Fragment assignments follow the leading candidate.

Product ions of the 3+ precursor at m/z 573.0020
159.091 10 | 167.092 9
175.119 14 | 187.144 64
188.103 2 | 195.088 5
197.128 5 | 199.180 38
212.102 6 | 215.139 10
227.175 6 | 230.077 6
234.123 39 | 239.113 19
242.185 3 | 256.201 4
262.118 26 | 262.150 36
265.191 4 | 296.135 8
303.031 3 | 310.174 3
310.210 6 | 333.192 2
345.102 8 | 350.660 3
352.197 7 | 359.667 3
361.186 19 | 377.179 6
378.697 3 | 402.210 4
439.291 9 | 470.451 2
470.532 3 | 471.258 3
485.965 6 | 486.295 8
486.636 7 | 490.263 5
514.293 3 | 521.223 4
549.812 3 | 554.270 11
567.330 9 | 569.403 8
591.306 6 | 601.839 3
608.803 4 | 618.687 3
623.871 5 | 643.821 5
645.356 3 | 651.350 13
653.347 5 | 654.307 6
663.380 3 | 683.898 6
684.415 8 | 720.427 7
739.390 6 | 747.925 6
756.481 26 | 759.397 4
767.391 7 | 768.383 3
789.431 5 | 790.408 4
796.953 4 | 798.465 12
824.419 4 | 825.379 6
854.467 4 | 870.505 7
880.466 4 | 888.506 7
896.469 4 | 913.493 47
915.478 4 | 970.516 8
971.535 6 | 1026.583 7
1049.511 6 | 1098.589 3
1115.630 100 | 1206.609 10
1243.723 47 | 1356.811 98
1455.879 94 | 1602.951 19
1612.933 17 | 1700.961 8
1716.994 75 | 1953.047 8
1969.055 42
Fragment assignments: 175.119 (y1); 756.481 (y6); 1115.630 (y9); 1243.723 (y10); 1356.811 (y11); 1455.879 (y12); 485.965 (y12³⁺); 1602.951 (y13); 262.118 (b2); 361.186 (b3); 234.123 (a2); 333.192 (a3); 567.330 (prec-NH3³⁺); 1716.994 (prec); 486.295 (y12³⁺ iso1)
Ranking:
* NFVLKPFDVINVRR (0.99)
Calculated monoisotopic mass: 1715.9835 Da; Mass error: +0.4 ppm; Matched intensity: 46%; Protein match: Polysaccharide export protein (Fjoh_0353, A5FN31); Protein positions: 568-581; Taxon: Flavobacterium johnsoniae; Neutral mass: 1715.984 Da; Residues whose order the peaks leave open: P6-D8, V9-R13

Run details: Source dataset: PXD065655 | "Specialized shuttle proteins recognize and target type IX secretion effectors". Source organism: Flavobacterium johnsoniae. The sample: strain: CJ1827 (streptomycin-resistant derivative of ATCC 17061); material: cell lysate; medium: Casitone Yeast Extract (CYE); extract: anti-GFP co-immunoprecipitation after DSSO cross-linking. The peptides come from proteins digested with trypsin. The mass spectrometer was Q Exactive Plus. Note that fragments of known charge are reported as if singly charged.